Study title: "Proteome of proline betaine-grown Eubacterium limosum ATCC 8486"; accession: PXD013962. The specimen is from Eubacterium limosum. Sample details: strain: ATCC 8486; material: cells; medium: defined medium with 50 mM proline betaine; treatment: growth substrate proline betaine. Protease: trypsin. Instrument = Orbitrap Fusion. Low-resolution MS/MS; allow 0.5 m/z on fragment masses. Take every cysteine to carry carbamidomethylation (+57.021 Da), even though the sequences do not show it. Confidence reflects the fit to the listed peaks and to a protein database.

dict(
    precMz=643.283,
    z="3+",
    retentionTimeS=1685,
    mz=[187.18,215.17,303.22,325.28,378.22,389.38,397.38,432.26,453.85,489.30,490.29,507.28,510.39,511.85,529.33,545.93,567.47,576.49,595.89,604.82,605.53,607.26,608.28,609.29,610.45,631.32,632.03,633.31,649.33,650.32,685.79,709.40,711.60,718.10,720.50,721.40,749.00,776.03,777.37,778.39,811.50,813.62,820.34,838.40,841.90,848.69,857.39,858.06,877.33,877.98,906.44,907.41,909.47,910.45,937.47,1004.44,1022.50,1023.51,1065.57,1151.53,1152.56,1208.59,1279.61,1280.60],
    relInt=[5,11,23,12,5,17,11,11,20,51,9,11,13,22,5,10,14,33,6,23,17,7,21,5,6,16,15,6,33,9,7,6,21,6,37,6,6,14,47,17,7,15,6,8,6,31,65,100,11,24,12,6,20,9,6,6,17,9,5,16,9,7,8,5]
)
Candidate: DVYETTEALEGACGEGAR - 0.99
PTMs: only the fixed ones
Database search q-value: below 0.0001
Observed mass: 1926.827 Da
Peak assignments:
a2	187.18
b2	215.17
y3	303.22
y6²⁺	325.28
b3	378.22
y8²⁺	389.38
y4	432.26
y9²⁺	453.85
y5	489.30
y5+i	490.29
b4	507.28
y10²⁺	510.39
b9²⁺	511.85
y11²⁺	545.93
b10-H2O²⁺	567.47
b10²⁺	576.49
b11-H2O²⁺	595.89
b11²⁺	604.82
b5	608.28
b5+i	609.29
y12²⁺	610.45
y6-H2O or b12-H2O²⁺	631.32
y6	649.33
y6+i	650.32
b6	709.40
y14²⁺ or b13-H2O²⁺	711.60
b13²⁺	720.50
b14²⁺	749.00
y15²⁺	776.03
y8	777.37
y8+i	778.39
b15²⁺	813.62
b7-H2O	820.34
b7	838.40
b16²⁺	841.90
y16²⁺	857.39
b17²⁺	877.33
y9	906.44
y9+i	907.41
b8	909.47
b8+i	910.45
b9-H2O	1004.44
b9	1022.50
b9+i	1023.51
b10	1151.53
b10+i	1152.56
b11	1208.59
b12	1279.61
b12+i	1280.60